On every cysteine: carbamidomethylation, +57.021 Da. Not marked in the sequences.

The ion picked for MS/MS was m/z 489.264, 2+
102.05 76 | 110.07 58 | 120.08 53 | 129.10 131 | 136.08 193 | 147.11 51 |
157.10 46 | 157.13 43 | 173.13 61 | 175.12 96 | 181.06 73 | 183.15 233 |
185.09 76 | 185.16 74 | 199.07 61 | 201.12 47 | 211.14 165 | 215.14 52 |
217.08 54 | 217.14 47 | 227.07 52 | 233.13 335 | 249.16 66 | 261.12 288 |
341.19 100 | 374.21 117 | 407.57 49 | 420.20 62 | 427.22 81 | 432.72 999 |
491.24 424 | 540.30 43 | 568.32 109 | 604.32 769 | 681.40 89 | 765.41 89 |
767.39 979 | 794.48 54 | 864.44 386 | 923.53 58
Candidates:
1. LPYLANMR - 99%
Explained intensity: 74% | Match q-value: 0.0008
Assigned peaks:
- 136.08: Imm-Y
- 175.12: y1
- 183.15: a2
- 211.14: b2
- 233.13: internal-PY-CO
- 261.12: internal-PY
- 374.21: b3
- 420.20: y3
- 432.72: y7²⁺
- 491.24: y4
- 604.32: y5
- 767.39: y6
- 864.44: y7
Likely also present: EDPSIEIINIHGK (3+, m/z 488.93): y1 147.11, y3 341.19, y5 568.32, y6 681.40, y7 794.48, y8 923.53

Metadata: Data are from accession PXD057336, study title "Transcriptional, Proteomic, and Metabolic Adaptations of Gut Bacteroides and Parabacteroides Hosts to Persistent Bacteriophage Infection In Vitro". The protease here was trypsin. Acquisition details: instrument Orbitrap Exploris 480, fragmentation HCD.